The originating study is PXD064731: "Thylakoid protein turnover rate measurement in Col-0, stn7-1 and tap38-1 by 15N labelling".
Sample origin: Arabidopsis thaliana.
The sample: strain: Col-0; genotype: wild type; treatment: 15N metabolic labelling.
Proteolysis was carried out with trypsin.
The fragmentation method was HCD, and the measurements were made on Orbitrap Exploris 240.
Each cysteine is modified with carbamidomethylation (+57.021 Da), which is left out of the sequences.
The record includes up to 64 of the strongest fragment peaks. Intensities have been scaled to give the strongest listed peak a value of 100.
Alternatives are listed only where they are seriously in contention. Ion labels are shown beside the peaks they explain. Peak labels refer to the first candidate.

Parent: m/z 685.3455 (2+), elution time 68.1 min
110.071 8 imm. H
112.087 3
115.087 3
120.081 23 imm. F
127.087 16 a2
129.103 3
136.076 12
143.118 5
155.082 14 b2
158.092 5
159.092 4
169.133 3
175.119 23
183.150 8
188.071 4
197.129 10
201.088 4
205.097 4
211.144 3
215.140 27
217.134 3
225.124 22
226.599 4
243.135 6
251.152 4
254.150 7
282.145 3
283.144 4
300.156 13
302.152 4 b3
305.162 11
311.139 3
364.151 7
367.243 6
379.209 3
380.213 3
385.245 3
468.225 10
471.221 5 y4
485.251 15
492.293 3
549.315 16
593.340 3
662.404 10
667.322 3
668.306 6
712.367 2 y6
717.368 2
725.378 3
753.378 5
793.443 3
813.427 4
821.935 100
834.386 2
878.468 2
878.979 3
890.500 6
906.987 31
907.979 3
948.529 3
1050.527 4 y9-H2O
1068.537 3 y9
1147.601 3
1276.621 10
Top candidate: GPFENLLQHLSD 0.50; or other 0.50
Precursor neutral mass: 1368.676 Da